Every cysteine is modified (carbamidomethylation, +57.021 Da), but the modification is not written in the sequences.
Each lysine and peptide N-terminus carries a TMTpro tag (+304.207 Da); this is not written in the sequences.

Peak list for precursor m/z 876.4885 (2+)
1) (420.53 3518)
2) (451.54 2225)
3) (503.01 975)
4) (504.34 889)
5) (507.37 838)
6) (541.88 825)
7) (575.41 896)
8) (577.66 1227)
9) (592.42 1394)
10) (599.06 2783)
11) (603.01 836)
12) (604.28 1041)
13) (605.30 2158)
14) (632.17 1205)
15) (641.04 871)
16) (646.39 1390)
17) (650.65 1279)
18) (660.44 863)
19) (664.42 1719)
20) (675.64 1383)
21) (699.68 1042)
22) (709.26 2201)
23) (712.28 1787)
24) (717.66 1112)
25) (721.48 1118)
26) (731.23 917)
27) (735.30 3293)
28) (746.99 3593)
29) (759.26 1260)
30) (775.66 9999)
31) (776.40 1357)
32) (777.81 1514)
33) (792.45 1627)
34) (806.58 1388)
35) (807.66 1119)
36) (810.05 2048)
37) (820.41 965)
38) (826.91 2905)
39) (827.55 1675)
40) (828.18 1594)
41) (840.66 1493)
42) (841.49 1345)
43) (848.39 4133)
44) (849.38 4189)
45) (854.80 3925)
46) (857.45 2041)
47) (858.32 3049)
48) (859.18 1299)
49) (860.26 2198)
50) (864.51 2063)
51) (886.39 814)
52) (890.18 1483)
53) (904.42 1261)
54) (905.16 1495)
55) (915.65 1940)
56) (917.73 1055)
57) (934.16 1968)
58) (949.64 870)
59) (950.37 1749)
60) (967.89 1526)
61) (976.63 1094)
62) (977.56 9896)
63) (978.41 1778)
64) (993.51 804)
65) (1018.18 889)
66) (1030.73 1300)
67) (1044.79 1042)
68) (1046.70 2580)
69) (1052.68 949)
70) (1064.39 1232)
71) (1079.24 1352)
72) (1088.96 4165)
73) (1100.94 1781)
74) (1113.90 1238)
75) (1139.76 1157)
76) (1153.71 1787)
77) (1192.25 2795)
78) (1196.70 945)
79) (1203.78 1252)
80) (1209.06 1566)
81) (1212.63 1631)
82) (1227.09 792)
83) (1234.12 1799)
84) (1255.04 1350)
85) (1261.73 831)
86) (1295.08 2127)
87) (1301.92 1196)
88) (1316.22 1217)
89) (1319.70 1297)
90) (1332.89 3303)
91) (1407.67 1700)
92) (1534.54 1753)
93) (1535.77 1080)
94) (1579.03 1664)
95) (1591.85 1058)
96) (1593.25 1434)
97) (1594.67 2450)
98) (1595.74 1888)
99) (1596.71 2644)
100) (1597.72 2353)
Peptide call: DEDALEPQVK (0.99)
Precursor error: +1.5 ppm; Cleavages seen: 7 of 9; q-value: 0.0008; Protein match: A-kinase anchor protein 1, mitochondrial (Akap1, O08715); Location: 271-280; Taxon: Mus musculus; Neutral mass: 1750.962 Da; Order not fixed by the main ion series: P7-V9
Peak identities: 451.54 y1 | 775.66 y4 | 1088.96 y7 | 1203.78 y8 | 1332.89 y9 | 420.53 b1 | 664.42 b3 | 735.30 b4 | 848.39 b5 | 977.56 b6 | 1301.92 b9 | 646.39 b3-H2O | 978.41 b6 13C

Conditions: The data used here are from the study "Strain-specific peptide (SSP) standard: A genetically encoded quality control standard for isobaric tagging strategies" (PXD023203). Sample origin: Mus musculus. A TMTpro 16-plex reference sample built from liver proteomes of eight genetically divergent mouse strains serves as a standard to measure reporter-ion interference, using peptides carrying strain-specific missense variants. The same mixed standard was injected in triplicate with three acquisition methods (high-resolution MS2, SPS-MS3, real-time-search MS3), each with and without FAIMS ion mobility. Conditions of this sample: material: liver; mixed channels: liver from 8 mouse strains (129S1/SvImJ, A/J, C57BL/6J, CAST/EiJ, NOD/ShiLtJ, NZO/HlLtJ, PWK/PhJ, WSB/EiJ). The protein sample was treated with trypsin for digestion. Instrument used: Orbitrap Eclipse. Fragmentation used: CID. Expect fragment mass errors of up to 0.5 m/z.